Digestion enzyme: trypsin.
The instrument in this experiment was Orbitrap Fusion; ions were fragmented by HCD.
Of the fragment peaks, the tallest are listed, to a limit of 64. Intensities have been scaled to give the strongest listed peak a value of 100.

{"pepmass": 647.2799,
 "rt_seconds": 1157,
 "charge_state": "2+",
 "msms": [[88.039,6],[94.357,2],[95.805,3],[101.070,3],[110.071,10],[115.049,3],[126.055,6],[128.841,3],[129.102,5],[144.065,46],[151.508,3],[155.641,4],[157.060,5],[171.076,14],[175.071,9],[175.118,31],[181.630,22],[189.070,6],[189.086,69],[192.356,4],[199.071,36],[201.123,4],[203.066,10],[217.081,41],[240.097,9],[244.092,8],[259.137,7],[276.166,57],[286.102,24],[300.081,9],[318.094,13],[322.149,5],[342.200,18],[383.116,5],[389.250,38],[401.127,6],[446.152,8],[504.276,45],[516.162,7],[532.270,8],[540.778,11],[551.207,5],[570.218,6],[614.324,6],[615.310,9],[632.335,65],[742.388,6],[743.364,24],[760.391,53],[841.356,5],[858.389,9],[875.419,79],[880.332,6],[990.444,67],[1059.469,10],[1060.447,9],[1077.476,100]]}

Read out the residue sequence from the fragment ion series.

For precursor m/z 647.2799 and charge 2+: neutral mass 1292.545 Da.

y fragments, read from the C-terminus, starting with one water and one proton (19.018):
y1 175.118: +156.100 = R
y2 276.166: +101.048 = T
y3 389.250: +113.084 = L/I
y4 504.276: +115.026 = D
y5 632.335: +128.059 = Q
y6 760.391: +128.056 = Q
y7 875.419: +115.028 = D
y8 990.444: +115.025 = D
y9 1077.476: +87.032 = S
MH+ - last y ion: 216.08 = possibly C + L/I, or D + T, or E + S

That gives (216.08 Da)SDDQQDLTR; these steps do not settle the rest. Read L as L or I.

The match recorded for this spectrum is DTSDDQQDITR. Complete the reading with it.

DT weighs 216.075, for the gap of 216.08.
The whole peptide comes to 1292.548 Da, against 1292.545 measured.

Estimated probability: 0.99
Assigned peaks: a1 = 88.039; immonium Q = 101.070; SD-CO internal = 175.071; y1 = 175.118; a2 = 189.086; b2-H2O = 199.071; SD internal = 203.066; b2 = 217.081; DQ internal = 244.092; y2-NH3 = 259.137; y2 = 276.166; b3-H2O = 286.102; SDD-H2O internal = 300.081; SDD internal = 318.094; y3 = 389.250; b4-H2O = 401.127; SDDQ internal = 446.152; y4 = 504.276; y5-H2O = 614.324; y5-NH3 = 615.310; y5 = 632.335; y6-H2O = 742.388; y6-NH3 = 743.364; y6 = 760.391; y7-NH3 = 858.389; y7 = 875.419; y8 = 990.444; y9-H2O = 1059.469; y9-NH3 = 1060.447; y9 = 1077.476